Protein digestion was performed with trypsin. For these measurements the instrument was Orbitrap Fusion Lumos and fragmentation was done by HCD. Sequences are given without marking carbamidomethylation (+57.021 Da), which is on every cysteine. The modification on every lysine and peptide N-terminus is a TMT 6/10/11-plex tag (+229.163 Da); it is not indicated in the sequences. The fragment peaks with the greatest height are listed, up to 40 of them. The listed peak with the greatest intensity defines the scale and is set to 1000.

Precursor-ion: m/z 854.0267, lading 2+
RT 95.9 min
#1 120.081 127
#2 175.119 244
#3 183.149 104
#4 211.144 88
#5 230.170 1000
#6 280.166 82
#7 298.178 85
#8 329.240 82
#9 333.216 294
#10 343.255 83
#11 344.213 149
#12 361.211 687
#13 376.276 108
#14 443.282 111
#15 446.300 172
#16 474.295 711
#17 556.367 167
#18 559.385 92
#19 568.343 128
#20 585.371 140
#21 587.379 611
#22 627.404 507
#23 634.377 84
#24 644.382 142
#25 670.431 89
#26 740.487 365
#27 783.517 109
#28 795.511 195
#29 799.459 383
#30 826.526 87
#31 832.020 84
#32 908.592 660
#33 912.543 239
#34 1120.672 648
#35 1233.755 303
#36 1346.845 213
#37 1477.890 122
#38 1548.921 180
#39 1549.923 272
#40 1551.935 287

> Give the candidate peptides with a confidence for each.
MILPDLPLPTVIR, firm, 99%

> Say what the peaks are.
175.12  y1
183.15  int LP-28
211.14  int LP
230.17  tag ion
280.17  int PTV-18
298.18  int PTV
333.22  a1
361.21  b1
446.30  a2
474.30  b2
559.39  a3
568.34  y5-17
585.37  y5
587.38  b3
795.51  y7
799.46  b5
908.59  y8
912.54  b6
1120.67  y10
1233.76  y11
1346.85  y12

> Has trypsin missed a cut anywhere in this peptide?
None were missed.

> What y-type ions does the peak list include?
y1, y5, y7, y8, y10, y11 and y12.

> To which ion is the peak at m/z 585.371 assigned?
The peak at m/z 585.371 comes from y5, that is, the last 5 residues (PTVIR), charge 1+.

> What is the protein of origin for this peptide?
HNH nuclease (Synpcc7942_2202, Q31L37), residues 40 to 52.